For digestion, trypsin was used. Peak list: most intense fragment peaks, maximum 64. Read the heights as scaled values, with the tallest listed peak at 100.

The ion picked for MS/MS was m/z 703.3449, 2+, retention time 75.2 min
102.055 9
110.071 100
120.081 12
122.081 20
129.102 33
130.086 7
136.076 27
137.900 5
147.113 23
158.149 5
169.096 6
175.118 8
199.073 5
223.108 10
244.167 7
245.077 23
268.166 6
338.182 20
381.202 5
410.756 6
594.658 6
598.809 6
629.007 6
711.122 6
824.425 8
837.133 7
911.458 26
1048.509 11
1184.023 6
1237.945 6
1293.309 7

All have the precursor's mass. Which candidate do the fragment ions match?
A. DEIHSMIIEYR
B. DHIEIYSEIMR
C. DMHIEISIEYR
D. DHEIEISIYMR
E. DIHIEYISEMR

Answer: A (DEIHSMIIEYR). Series b and y, matched ions: 6 for A, 2 for B, 2 for C, 2 for D and 1 for E.

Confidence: confident
Peak annotations: Imm-E (102.055), Imm-H (110.071), Imm-Y (136.076), y1 (175.118), b2 (245.077), y2 (338.182), y6 (824.425), y7 (911.458), y8 (1048.509)